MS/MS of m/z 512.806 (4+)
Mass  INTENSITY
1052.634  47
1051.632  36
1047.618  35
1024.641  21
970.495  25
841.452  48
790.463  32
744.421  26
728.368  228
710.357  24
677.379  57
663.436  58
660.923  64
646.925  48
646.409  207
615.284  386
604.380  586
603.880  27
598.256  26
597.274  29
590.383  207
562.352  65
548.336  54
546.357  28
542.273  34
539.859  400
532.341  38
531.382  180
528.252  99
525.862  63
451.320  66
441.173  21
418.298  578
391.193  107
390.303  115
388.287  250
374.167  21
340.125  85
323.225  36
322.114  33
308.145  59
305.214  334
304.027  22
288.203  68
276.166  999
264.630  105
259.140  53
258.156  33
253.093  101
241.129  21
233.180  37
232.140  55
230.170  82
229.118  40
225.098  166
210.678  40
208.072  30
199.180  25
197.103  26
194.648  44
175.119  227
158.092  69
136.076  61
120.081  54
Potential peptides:
1. [+304.2071]-LIDK[+304.2071]EIISHDTR | secure
Modifications: a TMTpro tag on the N-terminus and a TMTpro tag on K4 | Calculated monoisotopic mass: 2047.1923 Da | Explained intensity: 78% | Backbone bonds with an ion: 11 of 11 | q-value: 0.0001 | Protein's organism: Rattus norvegicus
Ion assignments: 175.119 y_1; 276.166 y_2; 391.193 y_3; 528.252 y_4; 264.630 y_4^2+; 615.284 y_5; 308.145 y_5^2+; 728.368 y_6; 841.452 y_7; 970.495 y_8; 418.298 b_1; 531.382 b_2; 646.409 b_3; 539.859 b_4^2+; 604.380 b_5^2+; 660.923 b_6^2+; 158.092 y_1-NH3; 258.156 y_2-H2O; 259.140 y_2-NH3; 374.167 y_3-NH3; 597.274 y_5-H2O; 598.256 y_5-NH3; 710.357 y_6-H2O; 390.303 a_1; 197.103 internal SH-CO; 225.098 internal SH; 229.118 internal ID; 253.093 internal HD; 322.114 internal SHD-H2O; 340.125 internal SHD; 441.173 internal SHDT; 548.336 internal DK[+304.2071]; 562.352 internal K[+304.2071]E; 677.379 internal DK[+304.2071]E; 790.463 internal IDK[+304.2071]E; 305.214 tag ion

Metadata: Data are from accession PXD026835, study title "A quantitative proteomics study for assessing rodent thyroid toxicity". Organism: Rattus norvegicus. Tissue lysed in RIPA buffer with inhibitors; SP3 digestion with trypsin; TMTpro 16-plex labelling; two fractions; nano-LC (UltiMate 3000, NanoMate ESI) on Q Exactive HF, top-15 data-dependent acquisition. The sample: strain: Wistar (RjHan:WI), male; material: liver; fraction: 2. The protease used was trypsin. Acquisition details: instrument Q Exactive HF, fragmentation HCD.